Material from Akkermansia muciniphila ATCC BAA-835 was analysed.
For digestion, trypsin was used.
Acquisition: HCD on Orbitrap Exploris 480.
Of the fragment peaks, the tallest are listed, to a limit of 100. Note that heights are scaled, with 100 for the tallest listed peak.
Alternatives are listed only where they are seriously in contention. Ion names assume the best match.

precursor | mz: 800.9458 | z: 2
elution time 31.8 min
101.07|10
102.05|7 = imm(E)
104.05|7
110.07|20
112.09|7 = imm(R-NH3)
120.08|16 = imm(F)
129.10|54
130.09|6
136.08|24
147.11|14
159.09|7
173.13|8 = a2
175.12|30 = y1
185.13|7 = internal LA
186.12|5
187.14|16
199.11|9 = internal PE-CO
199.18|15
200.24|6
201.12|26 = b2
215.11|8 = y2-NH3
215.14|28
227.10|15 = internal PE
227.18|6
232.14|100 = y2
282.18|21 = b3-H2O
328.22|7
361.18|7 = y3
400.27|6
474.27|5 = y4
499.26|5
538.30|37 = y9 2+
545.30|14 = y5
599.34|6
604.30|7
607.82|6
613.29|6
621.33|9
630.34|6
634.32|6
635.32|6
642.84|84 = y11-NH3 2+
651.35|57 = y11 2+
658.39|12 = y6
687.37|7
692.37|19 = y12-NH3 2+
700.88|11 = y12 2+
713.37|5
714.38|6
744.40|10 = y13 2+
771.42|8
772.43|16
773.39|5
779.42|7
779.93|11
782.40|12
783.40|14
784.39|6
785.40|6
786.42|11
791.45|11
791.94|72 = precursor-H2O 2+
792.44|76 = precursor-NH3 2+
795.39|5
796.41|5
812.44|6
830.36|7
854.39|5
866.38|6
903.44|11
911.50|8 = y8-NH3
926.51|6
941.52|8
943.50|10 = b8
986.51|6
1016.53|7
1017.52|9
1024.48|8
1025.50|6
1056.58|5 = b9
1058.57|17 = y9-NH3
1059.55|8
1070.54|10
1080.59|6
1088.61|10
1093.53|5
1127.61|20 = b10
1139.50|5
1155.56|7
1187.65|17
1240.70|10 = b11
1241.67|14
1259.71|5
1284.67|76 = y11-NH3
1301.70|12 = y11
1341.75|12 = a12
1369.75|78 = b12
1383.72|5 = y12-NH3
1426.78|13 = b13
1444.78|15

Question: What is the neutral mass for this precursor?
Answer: 1599.877 Da, obtained as 2 × (m/z − 1.00728).

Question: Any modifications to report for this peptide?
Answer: Nope.

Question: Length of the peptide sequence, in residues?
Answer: Peptide length = 14 residues.

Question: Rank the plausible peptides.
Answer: LSVPEFNRLALEGR (prob. 99%)

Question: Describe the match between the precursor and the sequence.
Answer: The error is +2.3 ppm, given a calculated m/z of 800.9439.

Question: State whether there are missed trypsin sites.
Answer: Uncut after R8; total 1.

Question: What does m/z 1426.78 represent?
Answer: m/z 1426.78 is assigned as b13, that is, the first 13 residues (LSVPEFNRLALEG), charge 1+.

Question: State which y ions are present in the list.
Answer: y1, y2, y3, y4, y5, y6, y9, y11, y12 and y13.